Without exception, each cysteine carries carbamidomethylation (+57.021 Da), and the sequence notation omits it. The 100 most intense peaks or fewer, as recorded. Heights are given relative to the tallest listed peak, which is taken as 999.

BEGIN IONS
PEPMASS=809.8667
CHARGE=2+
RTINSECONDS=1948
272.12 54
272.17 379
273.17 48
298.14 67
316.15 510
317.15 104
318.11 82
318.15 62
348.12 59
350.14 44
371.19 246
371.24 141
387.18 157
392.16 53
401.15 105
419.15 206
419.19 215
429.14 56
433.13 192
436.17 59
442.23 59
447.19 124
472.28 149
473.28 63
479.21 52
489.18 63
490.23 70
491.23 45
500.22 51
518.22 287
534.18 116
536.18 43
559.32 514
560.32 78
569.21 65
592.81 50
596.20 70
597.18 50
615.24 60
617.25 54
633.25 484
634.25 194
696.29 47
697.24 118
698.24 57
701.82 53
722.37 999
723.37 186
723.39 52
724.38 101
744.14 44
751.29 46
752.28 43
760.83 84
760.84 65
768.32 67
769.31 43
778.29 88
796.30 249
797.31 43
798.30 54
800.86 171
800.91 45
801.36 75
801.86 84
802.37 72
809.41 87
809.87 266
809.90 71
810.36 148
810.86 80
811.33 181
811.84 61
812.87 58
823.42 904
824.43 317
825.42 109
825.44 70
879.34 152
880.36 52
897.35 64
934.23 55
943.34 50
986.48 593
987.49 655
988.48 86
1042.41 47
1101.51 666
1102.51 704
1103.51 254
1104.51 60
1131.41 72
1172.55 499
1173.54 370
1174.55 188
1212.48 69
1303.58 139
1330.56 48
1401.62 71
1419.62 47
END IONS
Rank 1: VTDMADYTYSTVPR (confidence 99%)
PTMs: none; Theoretical neutral mass: 1617.7345 Da; Precursor mass error: -9.6 ppm; Matched intensity: 73%; Bonds covered: 10 of 13; Observed mass: 1617.719 Da
Peak identities: 272.17 y2, 273.17 y2 isotope, 298.14 b3-18, 316.15 b3, 318.11 internal DMA, 348.12 internal TDM, 371.24 y3, 419.15 internal TDMA, 419.19 a4, 433.13 internal DMAD, 447.19 b4, 472.28 y4, 473.28 y4 isotope, 490.23 a5, 491.23 a5 isotope, 518.22 b5, 559.32 y5, 560.32 y5 isotope, 615.24 b6-18, 633.25 b6, 634.25 b6 isotope, 722.37 y6, 768.32 a7, 778.29 b7-18, 796.30 b7, 797.31 b7 isotope, 800.86 precursor-18^2, 801.36 precursor-18^2 isotope, 801.86 precursor-18^2 2nd isotope, 823.42 y7, 824.43 y7 isotope, 879.34 b8-18, 880.36 b8-18 isotope, 897.35 b8, 986.48 y8, 987.49 y8 isotope, 988.48 y8 2nd isotope, 1042.41 b9-18, 1101.51 y9, 1102.51 y9 isotope, 1103.51 y9 2nd isotope, 1104.51 y9 3rd isotope, 1172.55 y10, 1173.54 y10 isotope, 1174.55 y10 2nd isotope, 1303.58 y11

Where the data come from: The digesting enzyme was trypsin. Acquisition was done on timsTOF Pro.